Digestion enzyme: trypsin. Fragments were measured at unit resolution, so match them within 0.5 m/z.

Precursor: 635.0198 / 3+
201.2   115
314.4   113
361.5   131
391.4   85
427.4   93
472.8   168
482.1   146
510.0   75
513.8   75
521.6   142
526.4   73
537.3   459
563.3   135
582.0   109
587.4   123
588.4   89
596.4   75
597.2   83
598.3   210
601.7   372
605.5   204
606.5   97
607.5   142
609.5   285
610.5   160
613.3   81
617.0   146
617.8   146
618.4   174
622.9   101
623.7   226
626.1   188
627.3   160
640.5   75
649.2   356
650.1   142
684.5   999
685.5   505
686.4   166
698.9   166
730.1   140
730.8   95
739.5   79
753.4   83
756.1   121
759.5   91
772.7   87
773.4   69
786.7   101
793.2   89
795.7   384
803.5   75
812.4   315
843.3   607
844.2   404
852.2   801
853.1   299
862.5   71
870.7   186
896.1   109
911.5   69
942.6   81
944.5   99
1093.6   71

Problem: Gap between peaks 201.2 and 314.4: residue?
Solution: Subtraction gives 113.2, which matches the residue mass of leucine or isoleucine (L/I) (113.1).

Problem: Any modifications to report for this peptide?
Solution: Yes, the peptide carries oxidation on M7.

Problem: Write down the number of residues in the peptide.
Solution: A total of 17 residues.

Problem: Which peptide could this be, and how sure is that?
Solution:
* TVLIDTM(ox)ATEQPIITIK (very high)

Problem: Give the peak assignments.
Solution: 201.2 [b2], 314.4 [b3], 361.5 [y3], 427.4 [b4], 472.8 [b9-18(2+)], 482.1 [b9(2+)], 537.3 [b10-18(2+)], 587.4 [y5], 684.5 [y6], 685.5 [y6 M+1], 795.7 [y14(2+)], 812.4 [y7], 852.2 [y15(2+)]